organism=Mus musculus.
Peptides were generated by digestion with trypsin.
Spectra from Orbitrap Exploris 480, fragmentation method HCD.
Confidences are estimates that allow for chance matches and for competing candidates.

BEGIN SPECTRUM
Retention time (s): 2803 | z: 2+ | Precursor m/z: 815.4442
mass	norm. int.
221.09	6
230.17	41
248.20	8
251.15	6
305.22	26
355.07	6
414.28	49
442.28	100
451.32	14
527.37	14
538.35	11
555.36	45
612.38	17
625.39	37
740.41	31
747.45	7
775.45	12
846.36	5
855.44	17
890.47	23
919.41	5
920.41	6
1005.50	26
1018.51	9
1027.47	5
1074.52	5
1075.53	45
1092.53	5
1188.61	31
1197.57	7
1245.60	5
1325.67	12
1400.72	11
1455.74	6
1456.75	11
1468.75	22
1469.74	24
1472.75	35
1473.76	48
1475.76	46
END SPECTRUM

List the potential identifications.
(tmtpro)-HIGYDDSSK(tmtpro) (prob. 99%)

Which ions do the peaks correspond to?
  305.22 intact tag
  414.28 a1
  442.28 b1
  451.32 y1
  527.37 a2
  538.35 y2
  555.36 b2
  612.38 b3
  625.39 y3
  740.41 y4
  747.45 a4
  775.45 b4
  855.44 y5
  890.47 b5
  1005.50 b6
  1018.51 y6
  1074.52 b7-H2O
  1075.53 y7
  1092.53 b7
  1188.61 y8

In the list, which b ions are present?
b1, b2, b3, b4, b5, b6 and b7.

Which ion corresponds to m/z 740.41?
The peak at m/z 740.41 comes from y4, that is, the last 4 residues (DSSK), charge 1+.